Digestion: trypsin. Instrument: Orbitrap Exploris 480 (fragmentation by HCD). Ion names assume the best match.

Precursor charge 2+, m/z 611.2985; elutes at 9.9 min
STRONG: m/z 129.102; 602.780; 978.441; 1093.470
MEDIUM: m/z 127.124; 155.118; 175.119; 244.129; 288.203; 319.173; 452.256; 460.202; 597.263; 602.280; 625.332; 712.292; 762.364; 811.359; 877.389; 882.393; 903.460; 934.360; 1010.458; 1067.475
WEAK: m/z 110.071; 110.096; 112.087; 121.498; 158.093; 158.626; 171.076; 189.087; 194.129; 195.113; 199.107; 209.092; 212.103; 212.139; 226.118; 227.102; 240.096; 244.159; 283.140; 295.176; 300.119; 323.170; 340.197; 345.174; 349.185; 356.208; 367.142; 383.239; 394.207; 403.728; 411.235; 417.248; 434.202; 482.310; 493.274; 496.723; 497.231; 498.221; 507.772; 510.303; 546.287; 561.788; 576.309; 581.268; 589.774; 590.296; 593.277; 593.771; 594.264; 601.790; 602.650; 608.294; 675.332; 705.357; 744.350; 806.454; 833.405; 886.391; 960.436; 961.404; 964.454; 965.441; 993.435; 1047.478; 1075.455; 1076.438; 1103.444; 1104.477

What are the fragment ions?
175.119 -> y1; 319.173 -> y3; 434.202 -> y4; 597.263 -> y5; 712.292 -> y6; 811.359 -> y7; 882.393 -> y8; 1010.458 -> y9; 1067.475 -> y10; 155.118 -> b1; 212.139 -> b2; 340.197 -> b3; 411.235 -> b4; 510.303 -> b5; 625.332 -> b6; 960.436 -> b9; 1047.478 -> b10; 158.093 -> y1-NH3; 993.435 -> y9-NH3; 496.723 -> y9-H2O^2; 194.129 -> b2-H2O; 195.113 -> b2-NH3; 323.170 -> b3-NH3; 394.207 -> b4-NH3; 493.274 -> b5-NH3; 886.391 -> b8-NH3; 127.124 -> a1; 383.239 -> a4; 482.310 -> a5; 602.780 -> parent-NH3^2; 112.087 -> imm(R-NH3)

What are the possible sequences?
[Delta:H(2)C(2)]-KGQAVDYDGSR, strong

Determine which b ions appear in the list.
b1, b2, b3, b4, b5, b6, b9 and b10.